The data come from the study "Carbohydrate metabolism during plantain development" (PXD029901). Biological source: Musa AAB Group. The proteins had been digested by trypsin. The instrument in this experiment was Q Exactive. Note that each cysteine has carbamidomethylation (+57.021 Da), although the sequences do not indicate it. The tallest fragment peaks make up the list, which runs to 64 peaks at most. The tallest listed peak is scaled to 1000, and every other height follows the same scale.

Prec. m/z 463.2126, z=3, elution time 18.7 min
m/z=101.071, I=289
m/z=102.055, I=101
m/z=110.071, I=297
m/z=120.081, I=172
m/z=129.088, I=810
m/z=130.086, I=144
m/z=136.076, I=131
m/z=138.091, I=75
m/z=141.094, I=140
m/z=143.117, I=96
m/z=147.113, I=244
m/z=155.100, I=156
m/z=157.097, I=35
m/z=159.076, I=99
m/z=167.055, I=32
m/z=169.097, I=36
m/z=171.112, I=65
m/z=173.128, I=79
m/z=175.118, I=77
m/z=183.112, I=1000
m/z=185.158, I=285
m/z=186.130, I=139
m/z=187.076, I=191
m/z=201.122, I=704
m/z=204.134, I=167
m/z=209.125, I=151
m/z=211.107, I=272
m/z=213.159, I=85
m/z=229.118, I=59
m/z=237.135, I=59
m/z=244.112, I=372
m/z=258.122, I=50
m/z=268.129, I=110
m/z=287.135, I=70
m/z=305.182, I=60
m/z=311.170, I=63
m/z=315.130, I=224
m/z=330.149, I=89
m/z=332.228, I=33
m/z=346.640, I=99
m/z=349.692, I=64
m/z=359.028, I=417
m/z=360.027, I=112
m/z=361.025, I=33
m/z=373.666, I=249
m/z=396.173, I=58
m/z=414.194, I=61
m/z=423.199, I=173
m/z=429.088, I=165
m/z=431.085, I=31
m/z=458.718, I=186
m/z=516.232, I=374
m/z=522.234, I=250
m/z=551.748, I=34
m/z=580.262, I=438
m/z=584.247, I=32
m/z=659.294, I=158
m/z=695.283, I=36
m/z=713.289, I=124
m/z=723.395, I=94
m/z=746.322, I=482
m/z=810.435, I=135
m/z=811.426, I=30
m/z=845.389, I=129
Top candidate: EVGADAVSHGCTGK
Confidence: 99%
Runners-up: nothing close
Theoretical neutral mass: 1386.6198 Da; Precursor error: -2.7 ppm; Share of listed intensity explained: 47%; Backbone bonds with an ion: 11 of 13; From protein: argininosuccinate synthase (GSMUA_77580.1, A0A804I5U4); Protein positions: 158-171; Precursor neutral mass: 1386.616 Da; Order taken from the database: E1-V2, G10-C11
Annotation:
mz,ion
201.122,a2
746.322,y7
580.262,y12++
516.232,y10++
110.071,imm. H
211.107,b2-H2O
522.234,y5
373.666,y7++
147.113,y1
315.130,int. GADA
458.718,y9++
423.199,y8++
204.134,y2
659.294,y6
130.086,y1-NH3
845.389,y8
268.129,b3-H2O
102.055,a1
159.076,int. TG
143.117,int. AV-CO
330.149,y6++
171.112,int. AV
414.194,y8-H2O++
305.182,y3
229.118,b2
157.097,int. VG
551.748,y11++